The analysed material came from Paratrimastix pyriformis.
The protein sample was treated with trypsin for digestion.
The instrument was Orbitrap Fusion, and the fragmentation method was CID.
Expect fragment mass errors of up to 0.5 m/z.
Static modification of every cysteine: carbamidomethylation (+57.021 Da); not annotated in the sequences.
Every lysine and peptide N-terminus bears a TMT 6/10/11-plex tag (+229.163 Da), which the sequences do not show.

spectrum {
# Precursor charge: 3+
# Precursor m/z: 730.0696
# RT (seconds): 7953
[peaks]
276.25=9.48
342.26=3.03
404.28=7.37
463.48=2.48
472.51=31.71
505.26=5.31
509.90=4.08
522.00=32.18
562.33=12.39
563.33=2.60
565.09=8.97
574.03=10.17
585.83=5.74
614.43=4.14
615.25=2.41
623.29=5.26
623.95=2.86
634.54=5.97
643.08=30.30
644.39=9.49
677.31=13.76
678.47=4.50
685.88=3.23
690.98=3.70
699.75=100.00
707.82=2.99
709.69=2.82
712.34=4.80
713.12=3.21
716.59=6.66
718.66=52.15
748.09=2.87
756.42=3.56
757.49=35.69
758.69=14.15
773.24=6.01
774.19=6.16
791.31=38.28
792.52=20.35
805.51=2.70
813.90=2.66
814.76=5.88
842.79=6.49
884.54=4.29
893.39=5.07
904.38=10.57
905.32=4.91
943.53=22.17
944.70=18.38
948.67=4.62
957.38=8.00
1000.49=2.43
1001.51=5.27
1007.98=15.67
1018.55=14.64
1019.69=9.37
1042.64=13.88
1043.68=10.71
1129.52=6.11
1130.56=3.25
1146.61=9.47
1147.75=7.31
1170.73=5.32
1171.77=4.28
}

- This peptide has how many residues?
  Length: 17 residues.

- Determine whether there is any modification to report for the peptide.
  No, there is none to report.

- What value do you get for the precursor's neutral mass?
  It is 2187.187 Da, since (m/z − 1.00728) × 3 gives that value.

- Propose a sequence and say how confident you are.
  1. VTTLLWVQNINDGTQTR, very high

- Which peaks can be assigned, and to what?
  276.25: y2 | 404.28: y3 | 505.26: y4 | 562.33: y5 | 677.31: y6 | 791.31: y7 | 904.38: y8 | 1018.55: y9 | 509.90: y9++ | 1146.61: y10 | 574.03: y10++ | 623.29: y11++ | 716.59: y12++ | 644.39: b4 | 757.49: b5 | 943.53: b6 | 472.51: b6++ | 1042.64: b7 | 522.00: b7++ | 1170.73: b8 | 585.83: b8++ | 643.08: b9++ | 699.75: b10++ | 756.42: b11++ | 813.90: b12++ | 1007.98: b16++ | 1000.49: y9-H2O | 1129.52: y10-NH3 | 563.33: y5 isotope | 678.47: y6 isotope | 758.69: b5 isotope | 905.32: y8 isotope | 1019.69: y9 isotope | 1043.68: b7 isotope | 1130.56: y10-NH3 isotope | 1147.75: y10 isotope | 1171.77: b8 isotope